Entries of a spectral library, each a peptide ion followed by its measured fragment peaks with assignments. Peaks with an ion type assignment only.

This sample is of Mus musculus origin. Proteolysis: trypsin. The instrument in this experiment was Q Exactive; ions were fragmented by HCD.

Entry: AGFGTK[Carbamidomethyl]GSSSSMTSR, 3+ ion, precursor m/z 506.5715
120.081;1000 (imm(F))
129.066;155 (b2)
157.061;36 (int SS-H2O)
158.092;31 (y1-NH3)
175.071;21 (int SS)
175.119;107 (y1)
177.102;153 (int GF-CO)
205.098;53 (int GF)
245.125;46 (y2-NH3)
262.151;76 (y2)
345.190;23 (y3-H2O)
346.172;26 (y3-NH3)
363.198;337 (y3)
476.228;34 (y4-H2O)
494.239;226 (y4)
542.755;93 (y10²⁺)
563.260;33 (y5-H2O)
581.271;279 (y5)
593.283;33 (y11²⁺)
612.787;54 (y12-H2O²⁺)
621.791;109 (y12²⁺)
668.301;142 (y6)
695.325;39 (y13²⁺)
723.839;32 (y14²⁺)
724.336;36 (y14²⁺ M+1)
737.324;20 (y7-H2O)
755.335;111 (y7)
842.367;103 (y8)
881.381;58 (y9-H2O)
899.389;486 (y9)
1084.502;53 (y10)
Assignment confidence: strong, 90%

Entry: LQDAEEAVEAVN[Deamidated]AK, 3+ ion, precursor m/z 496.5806
129.102;383 (y1-H2O)
130.086;193 (y1-NH3)
143.118;277 (int AV-CO)
147.112;424 (y1)
159.076;127 (int DA-CO)
171.113;156 (int AV)
173.092;92 (int AE-CO)
183.076;95 (int AE-H2O)
187.071;157 (int DA)
200.139;108 (y2-H2O)
201.087;401 (int AE)
201.123;172 (y2-NH3)
215.102;91 (int VN[Deamidated])
218.150;922 (y2)
225.123;117 (b2-NH3)
229.118;184 (int VE)
241.081;134 (int EE-H2O)
242.150;206 (b2)
244.093;145 (int QD)
259.092;117 (int EE)
282.145;135 (int EAV-H2O)
286.140;148 (int AVN[Deamidated])
300.155;193 (int EAV)
315.129;104 (int QDA)
315.166;112 (y3-H2O)
316.114;196 (int DAE)
330.129;201 (int AEE)
333.176;593 (y3)
357.177;208 (b3)
371.193;92 (int AVEA)
415.182;102 (int EAVN[Deamidated])
428.214;165 (b4)
432.243;245 (y4)
444.173;111 (int QDAE)
445.155;187 (int DAEE)
503.281;526 (y5)
539.245;118 (b5-H2O)
557.257;213 (b5)
614.315;241 (y6-H2O)
632.325;1000 (y6)
686.300;239 (b6)
731.392;214 (y7)
757.335;189 (b7)
Assignment confidence: strong, 95%

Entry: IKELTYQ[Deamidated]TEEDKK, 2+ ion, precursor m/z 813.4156
129.102;1000 (y1-H2O)
130.086;50 (y1-NH3)
136.075;32 (imm(Y))
147.112;56 (y1)
215.138;55 (int LT)
224.175;22 (b2-H2O)
225.159;24 (b2-NH3)
240.134;48 (int KE-H2O)
242.185;191 (b2)
243.133;29 (int EL)
244.128;33 (int DK)
257.197;27 (y2-H2O)
258.144;33 (int KE)
259.092;22 (int EE)
275.207;206 (y2)
353.217;35 (b3-H2O)
371.228;216 (b3)
390.232;32 (y3)
472.275;20 (int KELT)
484.313;31 (b4)
519.277;60 (y4)
585.358;22 (b5)
630.308;20 (y5-H2O)
648.314;20 (y5)
683.823;24 (y11-H2O²⁺)
749.365;85 (y6)
756.873;81 (y12²⁺)
804.410;53 (p-H2O²⁺)
878.406;77 (y7)
1041.472;162 (y8)
1142.520;207 (y9)
1237.595;38 (y10-H2O)
1255.605;119 (y10)
1351.631;44 (b11)
1366.638;72 (y11-H2O)
1384.647;227 (y11)
Assignment confidence: very strong, 99%

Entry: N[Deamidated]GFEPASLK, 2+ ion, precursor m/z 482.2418
70.066;81 (imm(P))
84.045;95 (imm(E-H2O))
84.081;90 (imm(K-NH3))
86.097;365 (imm(L/I))
102.055;110 (imm(E))
120.081;1000 (imm(F))
129.102;137 (y1-H2O)
130.086;66 (y1-NH3)
145.060;100 (a2)
147.112;125 (y1)
169.097;44 (int PA)
173.055;91 (b2)
177.102;105 (int GF-CO)
205.097;43 (int GF)
238.118;36 (int PAS-H2O)
249.123;129 (int FE-CO)
256.128;97 (int PAS)
258.162;42 (y5²⁺)
260.196;57 (y2)
277.117;99 (int FE)
292.128;68 (a3)
302.113;24 (b3-H2O)
320.123;57 (b3)
347.228;116 (y3)
369.212;50 (int PASL)
418.265;51 (y4)
497.308;36 (y5-H2O)
515.318;562 (y5)
626.349;140 (y6-H2O)
644.360;99 (y6)
791.429;41 (y7)
848.451;35 (y8)
Assignment confidence: very strong, 99%

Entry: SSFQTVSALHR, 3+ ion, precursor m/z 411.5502
86.097;323 (imm(L/I))
101.071;116 (imm(Q))
110.071;199 (imm(H))
120.081;1000 (imm(F))
131.081;60 (int SA-CO)
147.076;273 (a2)
157.060;53 (b2-H2O)
158.092;41 (y1-NH3)
159.076;30 (int SA)
173.128;199 (int TV-CO)
175.071;144 (b2)
175.118;285 (y1)
201.123;56 (int TV)
207.112;165 (int SF-CO)
212.102;74 (int QT-H2O)
230.112;36 (int QT)
235.107;33 (int SF)
248.652;26 (y4²⁺)
276.134;151 (int FQ)
292.168;81 (y5²⁺)
295.150;51 (y2-NH3)
304.129;57 (b3-H2O)
312.177;175 (y2)
341.703;32 (y6²⁺)
359.170;46 (int FQT-H2O)
377.180;30 (int FQT)
425.261;162 (y3)
447.250;123 (y8-H2O²⁺)
447.744;107 (y8-NH3²⁺)
496.298;168 (y4)
565.318;38 (y5-H2O)
566.302;40 (y5-NH3)
583.330;638 (y5)
682.397;170 (y6)
783.445;254 (y7)
894.478;42 (y8-NH3)
Assignment confidence: very strong, 99%

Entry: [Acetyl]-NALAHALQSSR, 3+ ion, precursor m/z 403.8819
84.045;257 (imm(Q-NH3))
86.097;1000 (imm(L/I))
87.055;159 (imm(N))
101.071;180 (imm(Q))
110.071;894 (imm(H))
129.065;247 (a1)
157.060;80 (b1)
157.133;204 (int AL-CO)
158.092;113 (y1-NH3)
175.118;329 (y1)
181.108;246 (int AH-CO)
185.128;103 (int AL)
200.102;213 (a2)
209.103;659 (int AH)
210.087;88 (b2-H2O)
228.097;154 (b2)
262.150;106 (y2)
280.140;171 (int AHA)
322.187;254 (int LAH)
349.182;484 (y3)
391.200;85 (y7-NH3²⁺)
393.223;119 (int ALAH)
399.714;637 (y7²⁺)
426.718;72 (y8-NH3²⁺)
435.232;295 (y8²⁺)
459.230;72 (y4-H2O)
460.213;187 (y4-NH3)
477.241;448 (y4)
491.774;123 (y9²⁺)
590.324;465 (y5)
644.335;92 (y6-NH3)
661.361;855 (y6)
798.419;124 (y7)
Assignment confidence: strong, 85%